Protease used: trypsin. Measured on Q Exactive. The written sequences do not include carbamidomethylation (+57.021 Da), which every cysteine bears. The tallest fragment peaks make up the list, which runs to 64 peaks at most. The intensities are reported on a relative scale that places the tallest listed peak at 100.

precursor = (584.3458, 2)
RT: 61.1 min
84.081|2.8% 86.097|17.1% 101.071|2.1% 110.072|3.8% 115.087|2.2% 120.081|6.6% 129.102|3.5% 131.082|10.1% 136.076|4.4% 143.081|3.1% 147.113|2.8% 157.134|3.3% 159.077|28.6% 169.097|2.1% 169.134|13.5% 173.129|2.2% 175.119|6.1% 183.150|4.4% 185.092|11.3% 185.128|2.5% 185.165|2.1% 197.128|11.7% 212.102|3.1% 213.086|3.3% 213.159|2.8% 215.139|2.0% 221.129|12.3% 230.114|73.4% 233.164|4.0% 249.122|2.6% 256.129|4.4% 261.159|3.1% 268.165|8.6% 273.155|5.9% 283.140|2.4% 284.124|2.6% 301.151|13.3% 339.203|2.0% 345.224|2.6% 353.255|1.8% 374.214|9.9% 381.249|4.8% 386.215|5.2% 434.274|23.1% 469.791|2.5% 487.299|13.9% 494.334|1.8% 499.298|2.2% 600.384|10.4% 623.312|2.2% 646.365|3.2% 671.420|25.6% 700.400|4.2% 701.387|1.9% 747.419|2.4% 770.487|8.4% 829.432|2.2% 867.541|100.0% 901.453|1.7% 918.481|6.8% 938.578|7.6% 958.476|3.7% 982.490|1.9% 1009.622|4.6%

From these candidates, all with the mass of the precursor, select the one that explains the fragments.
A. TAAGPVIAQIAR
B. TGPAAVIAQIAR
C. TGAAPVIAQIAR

Answer: C
b and y ions with a match: 7 for A, 7 for B and 12 for C.

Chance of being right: 95%
Identified fragments: 86.097 (immonium L/I); 101.071 (immonium Q); 115.087 (int(AA-CO)); 131.082 (a2); 143.081 (int(AA)); 157.134 (int(IA-CO)); 159.077 (b2); 169.097 (int(AP)); 169.134 (int(PV-CO)); 175.119 (y1); 185.128 (int(IA)); 185.165 (int(VI-CO)); 197.128 (int(PV)); 212.102 (b3-H2O); 213.159 (int(VI)); 230.114 (b3); 268.165 (int(APV)); 273.155 (a4); 283.140 (b4-H2O); 301.151 (b4); 339.203 (int(AAPV)); 381.249 (int(APVI)); 434.274 (y8²⁺); 469.791 (y9²⁺); 487.299 (y4); 671.420 (y6); 770.487 (y7); 867.541 (y8); 938.578 (y9); 1009.622 (y10)